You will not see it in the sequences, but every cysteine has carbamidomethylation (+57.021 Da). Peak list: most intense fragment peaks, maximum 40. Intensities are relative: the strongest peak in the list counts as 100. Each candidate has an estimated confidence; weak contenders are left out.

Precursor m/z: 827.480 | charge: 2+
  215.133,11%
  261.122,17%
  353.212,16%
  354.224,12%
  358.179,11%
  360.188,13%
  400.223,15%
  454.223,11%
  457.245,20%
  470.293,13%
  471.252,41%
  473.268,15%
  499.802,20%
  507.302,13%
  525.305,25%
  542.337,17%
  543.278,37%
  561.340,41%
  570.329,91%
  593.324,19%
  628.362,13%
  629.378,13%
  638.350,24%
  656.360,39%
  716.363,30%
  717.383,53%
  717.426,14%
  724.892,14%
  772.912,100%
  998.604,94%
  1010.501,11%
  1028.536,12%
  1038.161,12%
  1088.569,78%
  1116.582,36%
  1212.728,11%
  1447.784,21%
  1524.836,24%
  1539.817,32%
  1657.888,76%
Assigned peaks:
561.340 → y5+
717.426 → y7+
998.604 → y10+
499.802 → y10++
1212.728 → y12+
543.278 → b6+
656.360 → b7+
638.350 → b7-H2O+
628.362 → a7+
Best match: IAAGETLPLAGVPFAVK (fairly confident)
Elemental formula: C78H128N18O21
Monoisotopic mass: 1652.9501 Da
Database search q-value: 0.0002
Species: Caulobacter vibrioides
Order not fixed by the main ion series: I1-E5, P8-A10, G11-V12, P13-K17

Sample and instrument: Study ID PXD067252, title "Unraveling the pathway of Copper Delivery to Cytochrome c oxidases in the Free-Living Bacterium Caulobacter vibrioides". Organism(s): Caulobacter vibrioides NA1000. Recorded for this sample: strain: NA1000; material: whole cells. The digestion used trypsin. The data come from timsTOF Pro.